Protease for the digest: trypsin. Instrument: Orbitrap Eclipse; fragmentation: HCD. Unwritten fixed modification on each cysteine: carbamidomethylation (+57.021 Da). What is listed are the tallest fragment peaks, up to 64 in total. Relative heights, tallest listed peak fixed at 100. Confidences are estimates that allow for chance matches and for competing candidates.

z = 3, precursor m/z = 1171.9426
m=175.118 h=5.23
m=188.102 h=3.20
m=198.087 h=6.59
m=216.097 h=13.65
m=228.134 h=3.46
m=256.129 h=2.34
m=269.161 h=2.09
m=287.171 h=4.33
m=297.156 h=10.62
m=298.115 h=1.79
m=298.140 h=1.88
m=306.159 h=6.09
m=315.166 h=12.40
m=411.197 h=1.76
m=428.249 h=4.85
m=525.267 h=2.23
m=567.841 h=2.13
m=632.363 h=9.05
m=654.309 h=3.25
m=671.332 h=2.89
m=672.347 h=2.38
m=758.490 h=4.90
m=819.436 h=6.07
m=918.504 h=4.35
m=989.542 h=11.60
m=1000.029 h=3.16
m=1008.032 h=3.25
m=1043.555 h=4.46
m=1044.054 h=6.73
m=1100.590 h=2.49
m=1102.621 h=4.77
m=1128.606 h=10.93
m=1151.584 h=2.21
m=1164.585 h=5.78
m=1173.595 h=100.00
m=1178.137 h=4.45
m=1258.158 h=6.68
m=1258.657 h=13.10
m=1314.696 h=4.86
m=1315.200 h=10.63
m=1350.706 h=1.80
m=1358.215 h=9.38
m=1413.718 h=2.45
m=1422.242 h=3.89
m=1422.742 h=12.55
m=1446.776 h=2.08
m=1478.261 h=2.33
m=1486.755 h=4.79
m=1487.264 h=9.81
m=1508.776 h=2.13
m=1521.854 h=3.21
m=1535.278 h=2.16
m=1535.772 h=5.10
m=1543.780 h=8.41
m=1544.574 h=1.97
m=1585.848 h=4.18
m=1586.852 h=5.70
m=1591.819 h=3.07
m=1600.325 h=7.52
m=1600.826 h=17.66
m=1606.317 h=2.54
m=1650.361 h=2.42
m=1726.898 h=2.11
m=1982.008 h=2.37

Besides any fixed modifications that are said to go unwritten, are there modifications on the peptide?
No, there is none to report.

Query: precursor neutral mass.
3512.806 Da, obtained as 3 × (m/z − 1.00728).

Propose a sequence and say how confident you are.
1) NTVLNEQSLCVGLARVGQESQQIAVGTLLEMR (99%)

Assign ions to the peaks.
{"y1 +R": 175.118, "y2 +M": 306.159, "y7": 819.436, "y8 +V": 918.504, "y9 +A": 989.542, "y10 +I": 1102.621, "y18++": 1008.032, "y19++ +A": 1043.555, "y21++ +GL": 1128.606, "y22++ +V": 1178.137, "y23++ +C": 1258.158, "y24++ +L": 1314.696, "y25++ +S": 1358.215, "y26++ +Q": 1422.242, "y27++ +E": 1486.755, "y28++ +N": 1543.780, "y29++ +L": 1600.325, "b2 +NT": 216.097, "b3 +V": 315.166, "b4 +L": 428.249, "b6 +NE": 671.332, "y26-NH3++": 1413.718, "y27-NH3++": 1478.261, "y28-NH3++": 1535.278, "y29-NH3++": 1591.819, "b2-H2O": 198.087, "b3-H2O": 297.156, "b3-NH3": 298.140, "b5-NH3": 525.267, "b6-NH3": 654.309, "a2": 188.102, "a3": 287.171, "int. LN": 228.134, "y19++ 13C": 1044.054, "y23++ 13C": 1258.657, "y24++ 13C": 1315.200, "y26++ 13C": 1422.742, "y27++ 13C": 1487.264, "y28-NH3++ 13C": 1535.772, "y29++ 13C": 1600.826}

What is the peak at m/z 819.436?
m/z 819.436 represents y7, namely the last 7 residues (GTLLEMR), charge 1+.

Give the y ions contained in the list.
y1, y2, y7, y8, y9, y10, y18, y19, y21, y22, y23, y24, y25, y26, y27, y28 and y29.